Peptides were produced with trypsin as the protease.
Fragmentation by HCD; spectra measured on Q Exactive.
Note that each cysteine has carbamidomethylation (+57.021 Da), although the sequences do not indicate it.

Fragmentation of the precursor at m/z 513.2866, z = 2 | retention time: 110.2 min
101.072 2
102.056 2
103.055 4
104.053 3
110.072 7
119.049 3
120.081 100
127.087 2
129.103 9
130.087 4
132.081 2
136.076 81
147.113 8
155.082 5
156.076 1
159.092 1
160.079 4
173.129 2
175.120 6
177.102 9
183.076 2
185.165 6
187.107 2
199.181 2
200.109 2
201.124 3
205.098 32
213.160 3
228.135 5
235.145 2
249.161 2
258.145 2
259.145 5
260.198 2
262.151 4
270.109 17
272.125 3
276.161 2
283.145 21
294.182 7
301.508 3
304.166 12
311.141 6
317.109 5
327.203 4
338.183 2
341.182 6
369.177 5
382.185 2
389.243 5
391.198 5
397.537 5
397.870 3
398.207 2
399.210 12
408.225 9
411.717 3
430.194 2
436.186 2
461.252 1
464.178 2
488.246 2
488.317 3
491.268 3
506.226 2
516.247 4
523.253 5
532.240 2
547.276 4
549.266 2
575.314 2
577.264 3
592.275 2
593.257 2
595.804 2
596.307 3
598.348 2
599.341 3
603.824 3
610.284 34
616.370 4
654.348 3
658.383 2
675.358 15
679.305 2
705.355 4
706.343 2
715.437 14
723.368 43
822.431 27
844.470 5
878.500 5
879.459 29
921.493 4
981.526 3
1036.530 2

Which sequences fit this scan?
FYVQVLEK (99%)

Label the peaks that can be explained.
Q immonium 101.072
E immonium 102.056
F immonium 120.081
y1-H2O 129.103
y1-NH3 130.087
Y immonium 136.076
y1 147.113
VL-CO internal 185.165
VL internal 213.160
VQ internal 228.135
y2-H2O 258.145
y2 276.161
a2 283.145
b2 311.141
VQV internal 327.203
y3 389.243
YVQ internal 391.198
y4 488.317
y5-H2O 598.348
y5-NH3 599.341
y5 616.370
y6 715.437
y7 878.500
b7 879.459
Likely interfering peptide: FGVLSDNFK/2 at m/z 513.77, with b2 205.098, y2 294.182, b3 304.166, y3 408.225, y4 523.253, y5 610.284, y6 723.368